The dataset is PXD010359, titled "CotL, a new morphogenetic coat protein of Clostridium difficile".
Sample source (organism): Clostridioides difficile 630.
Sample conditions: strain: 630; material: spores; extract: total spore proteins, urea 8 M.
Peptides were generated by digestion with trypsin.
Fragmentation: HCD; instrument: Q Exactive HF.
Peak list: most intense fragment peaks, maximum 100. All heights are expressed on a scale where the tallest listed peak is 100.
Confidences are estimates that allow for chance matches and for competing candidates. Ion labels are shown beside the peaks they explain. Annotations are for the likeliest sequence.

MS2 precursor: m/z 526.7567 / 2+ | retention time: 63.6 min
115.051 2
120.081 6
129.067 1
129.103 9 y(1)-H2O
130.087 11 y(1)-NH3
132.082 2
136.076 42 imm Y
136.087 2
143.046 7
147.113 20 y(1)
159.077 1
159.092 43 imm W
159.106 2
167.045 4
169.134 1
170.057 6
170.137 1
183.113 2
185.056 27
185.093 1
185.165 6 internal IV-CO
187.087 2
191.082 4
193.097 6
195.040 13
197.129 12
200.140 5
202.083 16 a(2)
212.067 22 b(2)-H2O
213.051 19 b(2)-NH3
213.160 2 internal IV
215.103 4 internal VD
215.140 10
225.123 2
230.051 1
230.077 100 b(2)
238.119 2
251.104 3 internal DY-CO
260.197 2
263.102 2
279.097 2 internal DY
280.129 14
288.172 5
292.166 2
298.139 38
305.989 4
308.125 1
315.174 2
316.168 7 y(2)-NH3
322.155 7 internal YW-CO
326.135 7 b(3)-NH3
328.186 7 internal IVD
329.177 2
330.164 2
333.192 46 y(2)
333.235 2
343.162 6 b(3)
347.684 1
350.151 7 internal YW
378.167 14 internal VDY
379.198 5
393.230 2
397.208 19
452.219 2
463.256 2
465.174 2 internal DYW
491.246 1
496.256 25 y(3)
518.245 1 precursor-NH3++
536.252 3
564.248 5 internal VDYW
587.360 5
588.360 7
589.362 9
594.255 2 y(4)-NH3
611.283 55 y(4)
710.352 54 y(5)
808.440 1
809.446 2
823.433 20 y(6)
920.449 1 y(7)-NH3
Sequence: DNIVDYWK
Est. probability: 0.99
Elemental formula: C49H69N11O15 | Calculated monoisotopic mass: 1051.4975 Da | Share of listed intensity explained: 69% | From protein: Pyridoxal phosphate-dependent transferase (CD630_25020, Q182I8) | Order not shown by the fragments: D1-N2